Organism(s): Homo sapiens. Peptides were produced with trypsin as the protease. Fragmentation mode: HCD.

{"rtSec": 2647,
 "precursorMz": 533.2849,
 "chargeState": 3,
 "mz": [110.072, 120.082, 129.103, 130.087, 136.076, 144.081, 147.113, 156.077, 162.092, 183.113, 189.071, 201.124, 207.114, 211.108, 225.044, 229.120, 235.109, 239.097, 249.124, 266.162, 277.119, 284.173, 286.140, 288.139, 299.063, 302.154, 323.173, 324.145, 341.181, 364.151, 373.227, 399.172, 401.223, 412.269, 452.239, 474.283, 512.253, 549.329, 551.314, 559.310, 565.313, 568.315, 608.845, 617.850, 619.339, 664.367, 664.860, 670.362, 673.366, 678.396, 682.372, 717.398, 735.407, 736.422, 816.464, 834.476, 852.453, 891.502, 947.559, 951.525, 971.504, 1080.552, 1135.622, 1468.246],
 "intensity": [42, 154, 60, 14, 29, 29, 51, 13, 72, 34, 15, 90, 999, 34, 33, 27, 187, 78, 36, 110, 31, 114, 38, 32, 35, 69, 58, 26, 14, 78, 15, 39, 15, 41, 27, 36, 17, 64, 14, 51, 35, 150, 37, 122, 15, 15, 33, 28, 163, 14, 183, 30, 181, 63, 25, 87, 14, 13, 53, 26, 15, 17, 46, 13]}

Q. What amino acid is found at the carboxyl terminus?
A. K (lysine).

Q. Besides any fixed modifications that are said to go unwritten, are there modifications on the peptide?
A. None.

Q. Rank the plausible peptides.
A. SFEVGMLVWHKHK (confidence 0.99)

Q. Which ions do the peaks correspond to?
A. imm(H) (110.07), imm(F) (120.08), y1-H2O (129.10), y1-NH3 (130.09), y1 (147.11), internal GM (189.07), internal EV-CO (201.12), a2 (207.11), internal EV-H2O (211.11), internal EV (229.12), b2 (235.11), internal FE-CO (249.12), y2-H2O (266.16), internal FE (277.12), y2 (284.17), internal EVG (286.14), internal VGM (288.14), internal GML (302.15), internal WH (324.15), b3 (364.15), internal VGML (401.22), y3 (412.27), internal WHK (452.24), y7++ (474.28), y4 (549.33), internal VWHK (551.31), y9++ (568.32), y10++ (617.85), y11-H2O++ (673.37), y11++ (682.37), y5 (735.41), y6 (834.48), y7 (947.56), y9 (1135.62)

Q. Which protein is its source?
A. PWWP domain-containing DNA repair factor 3A (PWWP3A, Q2TAK8), residues 408 to 420.

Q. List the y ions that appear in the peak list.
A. y1, y2, y3, y4, y5, y6, y7, y9, y10 and y11.

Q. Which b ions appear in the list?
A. b2 and b3.